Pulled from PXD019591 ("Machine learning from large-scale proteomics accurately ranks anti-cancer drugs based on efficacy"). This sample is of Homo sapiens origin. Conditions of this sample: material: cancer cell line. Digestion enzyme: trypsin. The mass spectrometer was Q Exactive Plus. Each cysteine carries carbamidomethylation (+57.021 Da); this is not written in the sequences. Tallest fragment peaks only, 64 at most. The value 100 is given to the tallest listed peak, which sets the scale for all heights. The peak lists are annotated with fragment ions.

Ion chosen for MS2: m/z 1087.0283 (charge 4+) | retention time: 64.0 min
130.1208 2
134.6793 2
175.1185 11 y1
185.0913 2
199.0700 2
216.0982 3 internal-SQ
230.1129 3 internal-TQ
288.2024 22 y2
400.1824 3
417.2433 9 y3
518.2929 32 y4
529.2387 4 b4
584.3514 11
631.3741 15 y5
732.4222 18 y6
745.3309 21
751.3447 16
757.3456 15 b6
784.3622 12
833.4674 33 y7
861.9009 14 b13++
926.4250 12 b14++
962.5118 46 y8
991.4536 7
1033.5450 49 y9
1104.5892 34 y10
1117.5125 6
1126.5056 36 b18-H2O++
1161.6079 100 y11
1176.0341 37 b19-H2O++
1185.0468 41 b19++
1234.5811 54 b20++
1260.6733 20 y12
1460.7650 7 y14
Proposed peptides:
1. NREELDKYW(+31.99)SQQIEESTTVVTTQSAEVGAAETTLTELR (prob. 80%)
Neutral mass: 4344.084 Da